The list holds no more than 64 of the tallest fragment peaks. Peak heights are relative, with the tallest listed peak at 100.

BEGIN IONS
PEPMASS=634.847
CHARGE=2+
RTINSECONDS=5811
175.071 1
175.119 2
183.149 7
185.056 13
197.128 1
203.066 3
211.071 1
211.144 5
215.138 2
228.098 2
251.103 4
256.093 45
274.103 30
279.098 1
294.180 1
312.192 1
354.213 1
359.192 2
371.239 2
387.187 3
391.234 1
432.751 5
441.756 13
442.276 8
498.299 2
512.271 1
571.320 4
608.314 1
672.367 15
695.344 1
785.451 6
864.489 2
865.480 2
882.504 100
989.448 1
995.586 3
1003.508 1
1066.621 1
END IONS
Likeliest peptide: DSALPLTEAPVR
Estimated probability: 99%
PTMs: none | Elemental formula: C55H93N15O19 | Monoisotopic mass: 1267.6772 Da | Backbone bonds with an ion: 9 of 11 | Taxon: Aquifex aeolicus | Cleavage: one end was not made by the enzyme | Order taken from the database: D1-S2, P10-V11
Identified fragments: y1 at 175.12, y3 at 371.24, y4 at 442.28, y5 at 571.32, y6 at 672.37, y7 at 785.45, y8 at 882.50, y8²⁺ at 441.76, y9 at 995.59, y9²⁺ at 498.30, y10 at 1066.62, b2 at 203.07, b3 at 274.10, b4 at 387.19, y3-NH3 at 354.21, y8-H2O at 864.49, y8-NH3 at 865.48, y8-H2O²⁺ at 432.75, b2-H2O at 185.06, b3-H2O at 256.09, a2 at 175.07, a4 at 359.19, internal LP-CO at 183.15, internal PV at 197.13, internal LP at 211.14, internal LT at 215.14, internal PLT-H2O at 294.18, internal PLT at 312.19, internal PLTEA at 512.27

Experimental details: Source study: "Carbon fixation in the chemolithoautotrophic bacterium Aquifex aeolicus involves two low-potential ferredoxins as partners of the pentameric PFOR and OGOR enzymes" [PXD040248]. Sample organism: Aquifex aeolicus. Experimental condition: strain: VF5; material: cells; medium: SME mineral medium with thiosulfate under H2/CO2; time: late exponential phase; extract: total protein extract (5% SDS), S-Trap digestion. Cleavage enzyme: trypsin. MS2 spectra: HCD, acquired on Q Exactive.